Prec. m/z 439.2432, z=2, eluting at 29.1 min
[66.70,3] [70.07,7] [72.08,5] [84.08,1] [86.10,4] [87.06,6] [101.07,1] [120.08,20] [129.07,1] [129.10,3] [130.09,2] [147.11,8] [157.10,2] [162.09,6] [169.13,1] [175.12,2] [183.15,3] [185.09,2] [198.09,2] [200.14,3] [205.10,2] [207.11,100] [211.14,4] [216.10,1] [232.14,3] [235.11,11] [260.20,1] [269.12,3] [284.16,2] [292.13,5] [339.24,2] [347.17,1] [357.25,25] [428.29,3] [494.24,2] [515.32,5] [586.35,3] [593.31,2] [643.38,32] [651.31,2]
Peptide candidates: {"SFGASAPLK": "50%", "SFGASAPIK": "50%"}
Observed mass: 876.472 Da
Assignments under the best match:
- imm. P, 70.07
- imm. K-NH3, 84.08
- imm. L/I, 86.10
- int(GA-CO), 101.07
- imm. F, 120.08
- int(GA), 129.07
- y1-H2O, 129.10
- y1-NH3, 130.09
- y1, 147.11
- int(PL-CO), 183.15
- int(GAS-H2O), 198.09
- int(FG), 205.10
- a2, 207.11
- int(PL), 211.14
- int(GAS), 216.10
- b2, 235.11
- y2, 260.20
- b3, 292.13
- y3-H2O, 339.24
- y3, 357.25
- y4, 428.29
- y5, 515.32
- y6, 586.35
- y7, 643.38
Probably co-isolated: SPVVFDGR, charge 2, m/z 438.73; its peaks: y1 175.12, b2 185.09, y2 232.14, b3 284.16, y3 347.17, y4 494.24, y5 593.31

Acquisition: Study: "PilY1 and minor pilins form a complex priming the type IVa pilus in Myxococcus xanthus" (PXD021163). Sample organism: Myxococcus xanthus DK 1622. Experimental condition: strain: DK1622 derivative. Protease used: trypsin. The instrument was Q Exactive.